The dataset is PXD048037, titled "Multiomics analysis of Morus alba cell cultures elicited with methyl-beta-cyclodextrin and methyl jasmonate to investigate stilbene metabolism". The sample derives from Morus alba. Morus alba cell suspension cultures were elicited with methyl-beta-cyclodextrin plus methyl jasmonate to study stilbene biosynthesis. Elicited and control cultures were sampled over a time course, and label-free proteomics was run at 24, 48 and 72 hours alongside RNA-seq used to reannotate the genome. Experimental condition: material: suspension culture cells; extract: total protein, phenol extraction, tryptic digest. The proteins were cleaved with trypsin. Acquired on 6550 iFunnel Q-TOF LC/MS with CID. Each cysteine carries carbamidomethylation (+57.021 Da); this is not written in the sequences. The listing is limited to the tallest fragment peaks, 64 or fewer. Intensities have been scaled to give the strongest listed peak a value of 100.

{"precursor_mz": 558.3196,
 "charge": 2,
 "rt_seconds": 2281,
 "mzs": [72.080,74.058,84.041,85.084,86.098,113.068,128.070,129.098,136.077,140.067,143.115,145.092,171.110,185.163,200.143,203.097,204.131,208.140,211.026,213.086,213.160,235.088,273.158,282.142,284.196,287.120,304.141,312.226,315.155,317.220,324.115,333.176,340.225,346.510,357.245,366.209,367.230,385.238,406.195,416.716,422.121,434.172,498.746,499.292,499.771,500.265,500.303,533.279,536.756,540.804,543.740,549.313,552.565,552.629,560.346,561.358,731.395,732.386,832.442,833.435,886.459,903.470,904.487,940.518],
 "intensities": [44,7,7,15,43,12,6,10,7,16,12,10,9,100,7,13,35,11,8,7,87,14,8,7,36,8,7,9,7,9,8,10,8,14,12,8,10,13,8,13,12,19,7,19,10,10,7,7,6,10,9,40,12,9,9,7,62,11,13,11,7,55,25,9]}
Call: VLATPTTDLGK [98%]
Modifications: none; Precursor mass error: +1.1 ppm; Share of listed intensity explained: 55%; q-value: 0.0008; Source protein: 26S proteasome non-ATPase regulatory subunit 4 homolog (L484_024990, W9QKL5); Residues: 55-65; Neutral mass: 1114.625 Da
Peak identities:
72.080 Imm-V
86.098 Imm-L/I
185.163 a2
204.131 y2
213.160 b2
284.196 b3
317.220 y3
367.230 b4-H2O
385.238 b4
416.716 y8++
499.771 y10-H2O++
500.265 y10-NH3++
549.313 precursor-H2O++
731.395 y7
832.442 y8
886.459 y9-NH3
903.470 y9